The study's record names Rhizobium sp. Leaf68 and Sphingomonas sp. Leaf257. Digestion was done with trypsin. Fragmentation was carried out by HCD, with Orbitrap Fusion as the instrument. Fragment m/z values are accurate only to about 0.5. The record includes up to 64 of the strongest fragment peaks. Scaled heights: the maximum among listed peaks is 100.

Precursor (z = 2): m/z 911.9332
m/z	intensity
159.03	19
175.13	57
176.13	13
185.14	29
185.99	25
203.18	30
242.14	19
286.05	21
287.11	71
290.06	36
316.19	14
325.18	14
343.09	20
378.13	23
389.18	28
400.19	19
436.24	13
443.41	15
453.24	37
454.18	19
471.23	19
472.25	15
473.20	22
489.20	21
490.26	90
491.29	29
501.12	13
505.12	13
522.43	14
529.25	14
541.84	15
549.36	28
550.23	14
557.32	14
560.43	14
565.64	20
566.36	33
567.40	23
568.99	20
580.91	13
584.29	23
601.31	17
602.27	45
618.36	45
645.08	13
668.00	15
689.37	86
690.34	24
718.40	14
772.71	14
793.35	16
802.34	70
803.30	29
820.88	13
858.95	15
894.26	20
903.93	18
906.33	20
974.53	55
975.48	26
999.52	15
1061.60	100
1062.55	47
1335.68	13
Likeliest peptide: TTTGQLC(cam)SGDIAQTVDR 99%
Chemical formula: C72H123N23O30S
Calculated monoisotopic mass: 1821.8527 Da
Error: -0.5 ppm
Matched intensity: 57%
Bond coverage: 12 of 16
Observed mass: 1821.852 Da
Identified fragments:
* 1061.60 = y10
* 490.26 = y4
* 689.37 = y6
* 802.34 = y7
* 175.13 = y1 or a2
* 974.53 = y9
* 1062.55 = y10 isotope
* 602.27 = b6
* 618.36 = y5
* 290.06 = y2
* 203.18 = b2
* 185.14 = b2-H2O
* 803.30 = y7 isotope
* 491.29 = y4 isotope
* 389.18 = y3
* 975.48 = y9 isotope
* 690.34 = y6 isotope
* 584.29 = b6-H2O
* 473.20 = y4-NH3
* 489.20 = b5
* 343.09 = b4-H2O
* 906.33 = b9
* 471.23 = b5-H2O
* 601.31 = y5-NH3
* 668.00 = y12++